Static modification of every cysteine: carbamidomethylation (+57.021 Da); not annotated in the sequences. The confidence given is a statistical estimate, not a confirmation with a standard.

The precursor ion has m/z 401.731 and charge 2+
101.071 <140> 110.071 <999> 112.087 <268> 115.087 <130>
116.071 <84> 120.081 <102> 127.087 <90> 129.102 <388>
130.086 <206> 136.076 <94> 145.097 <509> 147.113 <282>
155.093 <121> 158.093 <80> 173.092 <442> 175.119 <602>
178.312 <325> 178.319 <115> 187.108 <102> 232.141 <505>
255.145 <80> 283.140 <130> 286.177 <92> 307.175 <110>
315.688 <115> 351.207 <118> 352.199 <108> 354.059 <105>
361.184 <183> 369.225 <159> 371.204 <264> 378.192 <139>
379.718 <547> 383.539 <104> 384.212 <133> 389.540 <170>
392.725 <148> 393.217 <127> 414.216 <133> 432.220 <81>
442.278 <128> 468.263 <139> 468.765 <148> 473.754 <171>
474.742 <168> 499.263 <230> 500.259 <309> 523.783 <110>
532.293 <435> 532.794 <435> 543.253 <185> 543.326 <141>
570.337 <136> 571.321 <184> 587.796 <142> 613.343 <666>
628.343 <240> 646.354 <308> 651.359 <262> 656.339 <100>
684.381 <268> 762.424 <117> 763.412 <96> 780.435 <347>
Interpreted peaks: 112.087 (Imm-R-NH3) | 145.097 (a2+) | 158.093 (y1-NH3+) | 173.092 (b2+) | 175.119 (y1+) | 232.141 (y2+) | 286.177 (b3+) | 307.175 (y5-NH3++) | 315.688 (y5++) | 351.207 (y6++) | 361.184 (y3+) | 392.725 (precursor-H2O++) | 393.217 (precursor-NH3++) | 442.278 (b4+) | 500.259 (y4-NH3+) | 543.326 (a5+) | 571.321 (b5+) | 613.343 (y5-NH3+) | 628.343 (b6+) | 684.381 (y6-NH3+)
Candidates:
1. TALREGR: secure
Modified residues: none | Theoretical neutral mass: 801.4457 Da | Source protein: Basement membrane-specific heparan sulfate proteoglycan core protein (HSPG2, P98160) | Protein's organism: Homo sapiens | Precursor neutral mass: 801.447 Da | Order not fixed by the main ion series: none

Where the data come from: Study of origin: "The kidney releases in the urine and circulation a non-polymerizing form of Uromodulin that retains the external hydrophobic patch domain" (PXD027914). The biological material was derived from Homo sapiens. Experimental condition: method: Orbitrap Fusion Lumos, trypsin digest, EThcD. Peptides were generated by digestion with trypsin. The data were collected using HCD fragmentation.